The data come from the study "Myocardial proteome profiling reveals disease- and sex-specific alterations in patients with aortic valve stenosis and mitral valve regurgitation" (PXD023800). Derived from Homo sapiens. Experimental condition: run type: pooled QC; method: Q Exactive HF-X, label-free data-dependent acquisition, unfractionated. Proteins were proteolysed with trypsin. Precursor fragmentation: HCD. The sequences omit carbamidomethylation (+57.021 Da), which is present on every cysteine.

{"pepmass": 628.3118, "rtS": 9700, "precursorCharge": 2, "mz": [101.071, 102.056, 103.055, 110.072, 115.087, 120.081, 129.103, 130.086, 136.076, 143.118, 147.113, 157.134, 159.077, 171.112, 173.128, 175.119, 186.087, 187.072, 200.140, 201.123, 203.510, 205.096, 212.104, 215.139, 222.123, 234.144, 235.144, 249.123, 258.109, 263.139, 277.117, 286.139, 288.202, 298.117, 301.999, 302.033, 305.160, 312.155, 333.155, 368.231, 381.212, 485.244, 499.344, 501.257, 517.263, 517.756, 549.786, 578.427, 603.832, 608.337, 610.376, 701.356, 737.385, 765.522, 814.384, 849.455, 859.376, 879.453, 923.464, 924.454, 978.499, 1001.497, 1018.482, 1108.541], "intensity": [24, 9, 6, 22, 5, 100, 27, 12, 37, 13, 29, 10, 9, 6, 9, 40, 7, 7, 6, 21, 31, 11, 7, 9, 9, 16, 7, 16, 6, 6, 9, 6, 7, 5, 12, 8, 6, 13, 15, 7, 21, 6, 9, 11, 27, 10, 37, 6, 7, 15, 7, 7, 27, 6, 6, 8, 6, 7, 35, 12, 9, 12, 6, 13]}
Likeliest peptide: FGQWENIFSK (99%)
Modified residues: none
Monoisotopic mass: 1254.6033 Da
Precursor error: +4.6 ppm
Share of listed intensity explained: 43%
Protein match: F-box only protein 40 (FBXO40, Q9UH90)
Protein positions: 215-224
Annotation: 101.071 -> imm Q, 102.056 -> imm E, 120.081 -> imm F, 129.103 -> y1-H2O+, 130.086 -> y1-NH3+, 147.113 -> y1+, 205.096 -> b2+, 234.144 -> y2+, 305.160 -> a3+, 333.155 -> b3+, 381.212 -> y3+, 517.263 -> y8-H2O++, 517.756 -> y8-NH3++, 608.337 -> y5+, 737.385 -> y6+, 923.464 -> y7+, 1108.541 -> y9+